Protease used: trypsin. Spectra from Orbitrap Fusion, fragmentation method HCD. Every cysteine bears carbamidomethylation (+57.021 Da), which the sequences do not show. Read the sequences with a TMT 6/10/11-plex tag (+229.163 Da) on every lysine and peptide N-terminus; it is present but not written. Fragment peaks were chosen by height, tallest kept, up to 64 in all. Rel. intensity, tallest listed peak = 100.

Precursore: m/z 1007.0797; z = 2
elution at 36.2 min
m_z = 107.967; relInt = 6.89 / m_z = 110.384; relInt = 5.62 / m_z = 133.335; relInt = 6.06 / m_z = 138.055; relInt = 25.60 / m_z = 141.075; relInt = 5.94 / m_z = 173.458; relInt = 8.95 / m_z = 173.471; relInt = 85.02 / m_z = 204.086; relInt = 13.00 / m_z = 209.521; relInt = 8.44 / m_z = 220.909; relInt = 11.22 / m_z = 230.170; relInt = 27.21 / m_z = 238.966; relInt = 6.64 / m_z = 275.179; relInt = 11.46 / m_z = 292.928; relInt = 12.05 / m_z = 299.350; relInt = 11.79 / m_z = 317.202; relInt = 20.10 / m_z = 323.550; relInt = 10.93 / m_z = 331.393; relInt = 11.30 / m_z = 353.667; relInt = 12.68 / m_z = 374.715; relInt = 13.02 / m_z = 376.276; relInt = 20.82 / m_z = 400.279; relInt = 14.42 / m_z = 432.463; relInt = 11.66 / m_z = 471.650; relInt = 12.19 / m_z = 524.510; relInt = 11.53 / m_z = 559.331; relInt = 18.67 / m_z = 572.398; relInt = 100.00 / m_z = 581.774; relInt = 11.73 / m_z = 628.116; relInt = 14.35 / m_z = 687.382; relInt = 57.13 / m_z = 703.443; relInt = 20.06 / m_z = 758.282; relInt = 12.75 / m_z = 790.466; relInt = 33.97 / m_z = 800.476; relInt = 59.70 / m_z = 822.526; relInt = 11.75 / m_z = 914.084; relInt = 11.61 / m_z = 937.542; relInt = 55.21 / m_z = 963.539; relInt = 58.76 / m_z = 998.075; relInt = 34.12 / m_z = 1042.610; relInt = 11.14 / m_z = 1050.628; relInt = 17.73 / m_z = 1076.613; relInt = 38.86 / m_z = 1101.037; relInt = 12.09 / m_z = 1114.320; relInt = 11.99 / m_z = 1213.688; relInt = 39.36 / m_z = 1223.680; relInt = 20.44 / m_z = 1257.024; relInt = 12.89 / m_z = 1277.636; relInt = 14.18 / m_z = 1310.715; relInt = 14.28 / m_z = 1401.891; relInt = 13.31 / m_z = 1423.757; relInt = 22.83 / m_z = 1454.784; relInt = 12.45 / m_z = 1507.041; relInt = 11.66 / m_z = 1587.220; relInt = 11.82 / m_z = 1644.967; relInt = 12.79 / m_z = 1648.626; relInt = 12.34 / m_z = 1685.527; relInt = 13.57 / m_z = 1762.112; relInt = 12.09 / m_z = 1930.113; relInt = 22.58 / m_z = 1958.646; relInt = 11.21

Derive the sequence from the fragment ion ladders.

Precursor at m/z 1007.0797 and 2+, hence neutral mass 2012.145 Da.

Series: y; read from: C-terminus; start: water plus a proton (19.018):
y1 376.276: +357.258 = K(+229.16)
y3 572.398: +196.122 = possibly P + V (order not shown)
y4 703.443: +131.045 = M
y5 790.466: +87.023 = S
y6 937.542: +147.076 = F
y7 1050.628: +113.086 = L/I
y8 1213.688: +163.060 = Y
Step from the last y ion to MH+: 799.46 = an unresolved gap

b ions: N-terminus first, starting mass one proton (1.007):
b1 317.202: +316.195 = S with the terminal +229.16
b3 559.331: +242.129 = possibly E + L/I (order not shown)
b4 687.382: +128.051 = Q
b5 800.476: +113.094 = L/I
b6 963.539: +163.063 = Y
b7 1076.613: +113.074 = L/I
b8 1223.680: +147.067 = F
b9 1310.715: +87.035 = S

Putting the steps together: S(242.129 Da)QLYLFSM(196.122 Da)K. This is not a full sequence. Each L may be isoleucine.

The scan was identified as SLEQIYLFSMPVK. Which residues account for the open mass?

LE weighs 242.127, for the gap of 242.129.
PV weighs 196.121, for the gap of 196.122.
Its calculated mass is 2012.142 Da, and the precursor gives 2012.145.

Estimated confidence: 99%
Peak identities: y1 at 376.276, y3 at 572.398, y4 at 703.443, y5 at 790.466, y6 at 937.542, y7 at 1050.628, y8 at 1213.688, b1 at 317.202, b3 at 559.331, b4 at 687.382, b5 at 800.476, b6 at 963.539, b7 at 1076.613, b8 at 1223.680, b9 at 1310.715, b10-H2O at 1423.757, parent-H2O 2+ at 998.075, cleaved tag at 230.170